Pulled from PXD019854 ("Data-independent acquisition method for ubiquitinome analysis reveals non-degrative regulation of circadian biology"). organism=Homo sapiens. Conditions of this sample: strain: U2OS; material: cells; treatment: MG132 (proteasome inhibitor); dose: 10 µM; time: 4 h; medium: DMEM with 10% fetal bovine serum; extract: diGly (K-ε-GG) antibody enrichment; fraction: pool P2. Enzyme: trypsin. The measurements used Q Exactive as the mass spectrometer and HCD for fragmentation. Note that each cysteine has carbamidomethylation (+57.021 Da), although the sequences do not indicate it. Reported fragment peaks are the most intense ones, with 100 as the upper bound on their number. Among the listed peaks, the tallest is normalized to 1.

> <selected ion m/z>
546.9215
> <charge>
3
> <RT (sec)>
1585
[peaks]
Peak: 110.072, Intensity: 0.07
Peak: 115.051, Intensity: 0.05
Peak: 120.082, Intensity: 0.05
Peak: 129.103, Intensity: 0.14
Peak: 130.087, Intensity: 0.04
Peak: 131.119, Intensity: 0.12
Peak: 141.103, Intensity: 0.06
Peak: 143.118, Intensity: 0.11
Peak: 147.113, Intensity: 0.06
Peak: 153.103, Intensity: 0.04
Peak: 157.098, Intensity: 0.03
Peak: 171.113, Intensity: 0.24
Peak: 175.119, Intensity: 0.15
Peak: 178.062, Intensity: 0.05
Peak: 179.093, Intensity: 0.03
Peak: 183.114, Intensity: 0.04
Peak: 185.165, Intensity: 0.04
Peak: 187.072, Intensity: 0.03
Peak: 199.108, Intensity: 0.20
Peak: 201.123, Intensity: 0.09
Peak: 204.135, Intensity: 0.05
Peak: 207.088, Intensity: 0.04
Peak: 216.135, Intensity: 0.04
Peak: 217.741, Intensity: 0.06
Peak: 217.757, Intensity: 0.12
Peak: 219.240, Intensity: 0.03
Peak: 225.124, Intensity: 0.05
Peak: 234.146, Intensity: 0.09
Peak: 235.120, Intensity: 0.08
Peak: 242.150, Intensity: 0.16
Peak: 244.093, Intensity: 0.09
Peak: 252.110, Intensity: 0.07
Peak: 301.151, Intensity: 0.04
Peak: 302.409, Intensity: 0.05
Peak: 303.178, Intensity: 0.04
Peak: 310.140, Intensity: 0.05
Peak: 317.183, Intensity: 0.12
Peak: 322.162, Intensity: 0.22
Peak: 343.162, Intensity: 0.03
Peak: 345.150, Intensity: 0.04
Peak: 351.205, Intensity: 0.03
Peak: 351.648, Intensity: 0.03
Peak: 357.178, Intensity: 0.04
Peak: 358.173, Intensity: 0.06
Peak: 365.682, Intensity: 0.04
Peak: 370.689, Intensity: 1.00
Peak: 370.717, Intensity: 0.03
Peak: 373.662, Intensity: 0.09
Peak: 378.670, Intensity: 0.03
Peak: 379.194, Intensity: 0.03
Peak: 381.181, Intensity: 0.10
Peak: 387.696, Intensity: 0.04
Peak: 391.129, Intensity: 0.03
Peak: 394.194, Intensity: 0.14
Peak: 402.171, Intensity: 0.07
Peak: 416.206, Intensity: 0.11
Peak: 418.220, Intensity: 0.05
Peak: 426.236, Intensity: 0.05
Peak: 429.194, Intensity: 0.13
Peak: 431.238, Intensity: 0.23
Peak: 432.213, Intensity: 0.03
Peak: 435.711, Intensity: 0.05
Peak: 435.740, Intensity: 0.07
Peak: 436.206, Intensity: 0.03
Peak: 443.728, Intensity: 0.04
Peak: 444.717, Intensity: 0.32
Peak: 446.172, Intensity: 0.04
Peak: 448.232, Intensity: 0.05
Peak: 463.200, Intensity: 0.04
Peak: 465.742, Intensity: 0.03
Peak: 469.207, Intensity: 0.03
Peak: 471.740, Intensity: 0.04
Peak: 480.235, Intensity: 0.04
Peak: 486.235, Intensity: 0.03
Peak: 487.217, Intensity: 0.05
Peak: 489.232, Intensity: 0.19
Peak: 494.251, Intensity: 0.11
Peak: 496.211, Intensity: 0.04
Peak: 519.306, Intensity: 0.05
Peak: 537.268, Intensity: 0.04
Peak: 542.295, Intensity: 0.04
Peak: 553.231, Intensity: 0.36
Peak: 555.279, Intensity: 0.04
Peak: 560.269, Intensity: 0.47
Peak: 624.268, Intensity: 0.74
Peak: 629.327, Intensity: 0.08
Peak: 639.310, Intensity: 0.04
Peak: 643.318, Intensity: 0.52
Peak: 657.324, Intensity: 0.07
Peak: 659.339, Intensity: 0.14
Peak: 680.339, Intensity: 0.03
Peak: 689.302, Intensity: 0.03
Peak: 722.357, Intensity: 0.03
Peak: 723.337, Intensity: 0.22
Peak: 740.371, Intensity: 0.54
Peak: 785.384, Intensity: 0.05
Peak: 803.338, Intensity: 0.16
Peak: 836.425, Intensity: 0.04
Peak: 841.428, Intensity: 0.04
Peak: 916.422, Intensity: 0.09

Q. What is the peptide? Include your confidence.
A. TPSCK[GG]DIVAGDM[Oxidation]SK (0.99)

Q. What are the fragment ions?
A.
- 129.103: y1-H2O
- 130.087: y1-NH3
- 147.113: y1
- 171.113: a2
- 199.108: b2
- 216.135: y2-H2O
- 234.146: y2
- 244.093: int(AGD)
- 317.183: y3-CH4SO
- 343.162: int(VAGD)
- 381.181: y3
- 391.129: int(AGDM[Oxidation])
- 402.171: b6++
- 432.213: y4-CH4SO
- 446.172: b4
- 489.232: y5-CH4SO
- 496.211: y4
- 553.231: y5
- 560.269: y6-CH4SO
- 624.268: y6
- 659.339: y7-CH4SO
- 723.337: y7
- 803.338: b6
- 836.425: y8
- 916.422: b7

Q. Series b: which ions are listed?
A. b2, b4, b6 and b7.